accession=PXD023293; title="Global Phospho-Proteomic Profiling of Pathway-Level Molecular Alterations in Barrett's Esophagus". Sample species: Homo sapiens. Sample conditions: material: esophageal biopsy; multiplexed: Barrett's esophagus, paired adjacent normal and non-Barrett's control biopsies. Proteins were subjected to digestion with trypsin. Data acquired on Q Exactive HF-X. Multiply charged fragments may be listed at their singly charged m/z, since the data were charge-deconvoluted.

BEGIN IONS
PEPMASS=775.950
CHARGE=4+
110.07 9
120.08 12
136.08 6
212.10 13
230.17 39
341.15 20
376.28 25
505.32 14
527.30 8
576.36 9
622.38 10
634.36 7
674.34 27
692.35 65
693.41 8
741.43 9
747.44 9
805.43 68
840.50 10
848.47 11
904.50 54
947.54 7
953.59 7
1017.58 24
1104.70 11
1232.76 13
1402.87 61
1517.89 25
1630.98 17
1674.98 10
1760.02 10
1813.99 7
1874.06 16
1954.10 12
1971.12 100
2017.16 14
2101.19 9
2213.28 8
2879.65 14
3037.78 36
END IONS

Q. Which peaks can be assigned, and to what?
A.
int PN	212.10
cleaved tag	230.17
int PNE	341.15
y1	376.28
y2	505.32
b3-18	527.30
y3	634.36
b4-18	674.34
b4	692.35
b5-64	741.43
y4	747.44
b5	805.43
b6-64	840.50
b6	904.50
b7-64	953.59
b7	1017.58
y5	1104.70
y6	1232.76
y8	1402.87
y9	1517.89
y10	1630.98
y11	1760.02
y12	1874.06
y13-17	1954.10
y13	1971.12

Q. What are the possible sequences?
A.
- (tmt)-DLSM(ox)IVLLPNEIDGLQK(tmt)LEEK(tmt) | 0.99

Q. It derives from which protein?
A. Serpin B3 (SERPINB3, P29508), residues 240 to 260 (not unique: other genes encoding it, 1).

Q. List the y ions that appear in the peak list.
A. y1, y2, y3, y4, y5, y6, y8, y9, y10, y11, y12 and y13.

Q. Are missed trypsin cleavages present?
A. Yes; the enzyme missed 1, after K17.

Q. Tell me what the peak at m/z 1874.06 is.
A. At m/z 1874.06: y12, corresponding to the last 12 residues (NEIDGLQKLEEK), charge 1+.